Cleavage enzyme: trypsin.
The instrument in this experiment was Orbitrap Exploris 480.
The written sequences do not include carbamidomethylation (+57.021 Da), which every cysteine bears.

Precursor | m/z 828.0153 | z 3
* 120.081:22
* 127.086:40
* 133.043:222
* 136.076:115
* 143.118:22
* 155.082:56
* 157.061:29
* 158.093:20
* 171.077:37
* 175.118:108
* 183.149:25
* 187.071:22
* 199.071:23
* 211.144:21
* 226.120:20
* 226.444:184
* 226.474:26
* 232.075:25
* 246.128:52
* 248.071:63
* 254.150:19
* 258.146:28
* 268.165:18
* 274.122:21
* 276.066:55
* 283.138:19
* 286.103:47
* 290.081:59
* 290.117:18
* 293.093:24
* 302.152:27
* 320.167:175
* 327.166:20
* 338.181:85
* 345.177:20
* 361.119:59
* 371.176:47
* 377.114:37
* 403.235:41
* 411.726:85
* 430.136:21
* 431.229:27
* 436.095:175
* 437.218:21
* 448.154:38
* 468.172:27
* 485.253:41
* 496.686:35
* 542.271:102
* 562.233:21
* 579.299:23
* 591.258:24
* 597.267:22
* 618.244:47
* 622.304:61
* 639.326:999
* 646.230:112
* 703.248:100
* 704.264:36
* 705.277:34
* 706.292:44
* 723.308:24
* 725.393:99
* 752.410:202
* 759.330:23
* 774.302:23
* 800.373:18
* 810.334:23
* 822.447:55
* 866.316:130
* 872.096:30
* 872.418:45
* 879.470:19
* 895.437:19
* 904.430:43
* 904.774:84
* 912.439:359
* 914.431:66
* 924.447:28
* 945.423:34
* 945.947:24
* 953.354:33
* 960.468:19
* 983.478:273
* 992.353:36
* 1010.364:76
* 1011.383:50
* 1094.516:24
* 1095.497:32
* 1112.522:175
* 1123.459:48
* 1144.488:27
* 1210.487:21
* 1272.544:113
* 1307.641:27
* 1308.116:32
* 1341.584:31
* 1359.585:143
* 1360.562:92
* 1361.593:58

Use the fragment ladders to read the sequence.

Precursor m/z = 828.0153, charge = 3+, neutral mass = 2481.024 Da.

y series read C-terminus first; origin at water plus a proton (19.018):
y1 175.118: +156.100 = R
y2 338.181: +163.063 = Y
y3 485.253: +147.072 = F
y4 542.271: +57.018 = G
y5 639.326: +97.055 = P
y6 752.410: +113.084 = L/I
y7 912.439: +160.029 = C(+57.02)
y8 983.478: +71.039 = A
y9 1112.522: +129.044 = E
y10 1272.544: +160.022 = C(+57.02)
y11 1359.585: +87.041 = S
Gap from the last y ion to MH+: 1122.45 = an unread stretch

b ladder, read from the N-terminal end, beginning with a proton (1.007):
b2 276.066: +275.059 = maybe C(+57.02) + D; order not shown
b3 436.095: +160.029 = C(+57.02)
b5 646.230: +210.135 = maybe L/I + P; order not shown
b6 703.248: +57.018 = G
b7 866.316: +163.068 = Y
b8 953.354: +87.038 = S
b9 1010.364: +57.010 = G
b10 1123.459: +113.095 = L/I
b11 1210.487: +87.028 = S

Combined: {275.059}C{210.135}GYSGLSCEACLPGFYR. These steps give only the mass of each gap. Mass does not tell L from I, so L stands for either.

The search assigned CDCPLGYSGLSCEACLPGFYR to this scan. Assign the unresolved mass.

C[Carbamidomethyl]D weighs 275.058, for the gap of 275.059.
PL weighs 210.137, for the gap of 210.135.
Calculated mass 2481.022 Da; observed 2481.024 Da.

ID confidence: 99%
Ions assigned: 175.118 is y1, 338.181 is y2, 485.253 is y3, 542.271 is y4, 639.326 is y5, 320.167 is y5²⁺, 752.410 is y6, 912.439 is y7, 983.478 is y8, 1112.522 is y9, 1272.544 is y10, 1359.585 is y11, 276.066 is b2, 436.095 is b3, 646.230 is b5, 703.248 is b6, 866.316 is b7, 953.354 is b8, 1010.364 is b9, 1123.459 is b10, 1210.487 is b11, 158.093 is y1-NH3, 622.304 is y5-NH3, 1094.516 is y9-H2O, 1095.497 is y9-NH3, 1341.584 is y11-H2O, 992.353 is b9-H2O, 133.043 is a1, 248.071 is a2, 127.086 is int(PG-CO), 155.082 is int(PG), 183.149 is int(PL-CO), 211.144 is int(PL), 232.075 is int(AC), 246.128 is int(CL-CO), 258.146 is int(SGL), 268.165 is int(PLG), 274.122 is int(CL), 290.081 is int(CE), 302.152 is int(PGF), 345.177 is int(SGLS), 361.119 is int(CEA), 371.176 is int(CPL), 377.114 is int(SCE), 431.229 is int(PLGY), 120.081 is imm(F), 136.076 is imm(Y)